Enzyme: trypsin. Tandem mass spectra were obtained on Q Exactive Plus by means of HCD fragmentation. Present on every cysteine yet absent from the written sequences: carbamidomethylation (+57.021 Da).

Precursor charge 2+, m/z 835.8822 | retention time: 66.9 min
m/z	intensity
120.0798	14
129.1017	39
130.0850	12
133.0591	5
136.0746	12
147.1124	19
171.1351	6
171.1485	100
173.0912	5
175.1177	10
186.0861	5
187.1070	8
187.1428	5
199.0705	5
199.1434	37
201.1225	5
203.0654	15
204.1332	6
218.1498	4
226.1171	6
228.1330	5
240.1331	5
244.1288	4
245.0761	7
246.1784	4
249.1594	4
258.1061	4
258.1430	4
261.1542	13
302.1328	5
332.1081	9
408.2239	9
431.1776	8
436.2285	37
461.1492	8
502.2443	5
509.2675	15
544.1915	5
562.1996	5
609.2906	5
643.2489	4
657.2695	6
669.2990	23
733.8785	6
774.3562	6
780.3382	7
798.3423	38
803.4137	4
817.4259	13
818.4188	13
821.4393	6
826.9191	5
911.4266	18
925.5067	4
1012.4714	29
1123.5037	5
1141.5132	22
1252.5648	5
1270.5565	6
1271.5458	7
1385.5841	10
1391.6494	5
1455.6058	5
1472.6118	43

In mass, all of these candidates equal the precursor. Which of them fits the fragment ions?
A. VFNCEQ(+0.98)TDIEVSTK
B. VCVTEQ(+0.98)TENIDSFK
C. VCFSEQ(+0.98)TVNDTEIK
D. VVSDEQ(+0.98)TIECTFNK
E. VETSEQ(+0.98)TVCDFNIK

D, sequence VVSDEQ(+0.98)TIECTFNK. The matched b and y ions number 1 for A, 1 for B, 2 for C, 13 for D and 1 for E.

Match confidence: 99%
Annotation: 120.0798 immonium F, 129.1017 y_1-H2O+, 130.0850 y_1-NH3+, 147.1124 y_1+, 171.1485 a_2+, 187.1070 internal VS, 199.1434 b_2+, 203.0654 internal SD, 244.1288 y_2-NH3+, 245.0761 internal DE, 261.1542 y_2+, 302.1328 internal VSD, 332.1081 internal SDE, 408.2239 y_3+, 431.1776 internal VSDE, 461.1492 internal SDEQ(+0.98), 509.2675 y_4+, 669.2990 y_5+, 780.3382 y_6-H2O+, 798.3423 y_6+, 911.4266 y_7+, 1012.4714 y_8+, 1123.5037 y_9-H2O+, 1141.5132 y_9+, 1270.5565 y_10+, 1385.5841 y_11+, 1472.6118 y_12+